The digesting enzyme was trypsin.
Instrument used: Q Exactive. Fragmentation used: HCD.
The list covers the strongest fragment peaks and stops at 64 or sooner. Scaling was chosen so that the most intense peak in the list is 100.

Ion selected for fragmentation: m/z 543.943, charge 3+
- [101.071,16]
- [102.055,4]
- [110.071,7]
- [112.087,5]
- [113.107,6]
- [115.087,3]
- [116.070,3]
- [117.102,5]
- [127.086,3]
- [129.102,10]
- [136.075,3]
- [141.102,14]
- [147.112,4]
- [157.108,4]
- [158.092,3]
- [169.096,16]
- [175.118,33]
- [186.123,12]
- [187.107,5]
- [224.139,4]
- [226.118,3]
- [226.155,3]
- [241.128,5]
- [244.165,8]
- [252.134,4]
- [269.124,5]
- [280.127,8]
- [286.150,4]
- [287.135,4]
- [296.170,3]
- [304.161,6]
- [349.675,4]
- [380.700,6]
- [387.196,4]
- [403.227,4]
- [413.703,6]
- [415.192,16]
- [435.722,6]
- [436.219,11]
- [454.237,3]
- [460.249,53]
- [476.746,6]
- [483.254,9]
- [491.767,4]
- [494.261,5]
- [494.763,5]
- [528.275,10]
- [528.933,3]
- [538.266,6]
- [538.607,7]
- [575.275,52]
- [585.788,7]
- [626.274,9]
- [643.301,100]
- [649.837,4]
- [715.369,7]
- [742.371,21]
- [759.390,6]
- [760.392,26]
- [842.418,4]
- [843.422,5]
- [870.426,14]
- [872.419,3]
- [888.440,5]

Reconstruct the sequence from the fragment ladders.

Precursor: m/z 543.943; charge: 3+; neutral mass: 1628.807 Da.

y-ion series, C-terminus onward, starting at 19.018 (water plus a proton):
y1 175.118: +156.100 = R
y2 304.161: +129.043 = E
y3 403.227: +99.066 = V
y4 460.249: +57.022 = G
y5 575.275: +115.026 = D
y6 760.392: +185.117 = K(+57.02)
Interval from the last y ion to the full peptide (MH+): 869.42 = an unread stretch

With a proton (1.007) as the starting point, the b ladder from the N-terminus reads:
b2 286.150: +285.143 = a gap that could be E + R, or V + W
b3 415.192: +129.042 = E
b4 528.275: +113.083 = L/I
b5 643.301: +115.026 = D
b6 742.371: +99.070 = V
b7 870.426: +128.055 = Q

Together the steps give (285.143 Da)ELDVQK[+57.0215]DGVER, with each open stretch written as its mass. Leu and Ile weigh the same, so both are written L.

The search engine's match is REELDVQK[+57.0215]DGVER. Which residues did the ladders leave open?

285.143 Da is RE, whose residues add up to 285.144.
Total: 1628.812 Da calculated, 1628.807 Da from the precursor.

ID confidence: 0.90
Assigned peaks: y1 (175.118) | y2 (304.161) | y3 (403.227) | y4 (460.249) | y5 (575.275) | y6 (760.392) | y6²⁺ (380.700) | y8²⁺ (494.261) | b2 (286.150) | b3 (415.192) | b4 (528.275) | b5 (643.301) | b6 (742.371) | b7 (870.426) | b7²⁺ (435.722) | b9²⁺ (585.788) | y1-H2O (157.108) | y1-NH3 (158.092) | y2-NH3 (287.135) | y7-NH3²⁺ (436.219) | b2-NH3 (269.124) | b5-NH3 (626.274) | a3 (387.196) | p-NH3³⁺ (538.266) | immonium Q (101.071) | immonium E (102.055) | immonium R-NH3 (112.087) | y8²⁺ 13C (494.763)